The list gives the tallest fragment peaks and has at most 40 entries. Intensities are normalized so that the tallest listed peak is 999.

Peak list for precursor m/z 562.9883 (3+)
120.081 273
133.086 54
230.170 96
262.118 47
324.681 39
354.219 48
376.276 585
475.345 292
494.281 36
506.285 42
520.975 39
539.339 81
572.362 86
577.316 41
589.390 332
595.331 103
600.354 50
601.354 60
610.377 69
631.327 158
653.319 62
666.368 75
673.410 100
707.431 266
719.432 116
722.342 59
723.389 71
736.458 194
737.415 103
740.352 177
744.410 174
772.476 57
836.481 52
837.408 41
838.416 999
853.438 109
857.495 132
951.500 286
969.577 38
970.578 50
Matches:
1. (+229.16)-TYTAGDIFNVK(+229.16) (99%)
Formula: C72[13C]8H125N15[15N]2O22
Monoisotopic mass: 1685.9394 Da
Measured neutral mass: 1685.943 Da
Specificity: one end was not made by the enzyme
Residues whose order the peaks leave open: T1-Y2
Marked peaks:
Imm-F	120.081
tag ion	230.170
FN internal	262.118
y1	376.276
y2	475.345
b2	494.281
y3-NH3	572.362
b3-H2O	577.316
y3	589.390
b3	595.331
b4	666.368
y4-NH3	719.432
b5	723.389
y4	736.458
b6	838.416
b7	951.500

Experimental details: The sample was sourced from Chlamydomonas reinhardtii. Recorded for this sample: material: extracellular vesicles from culture medium. enzyme=trypsin. Instrument = Orbitrap Fusion; fragmentation = HCD.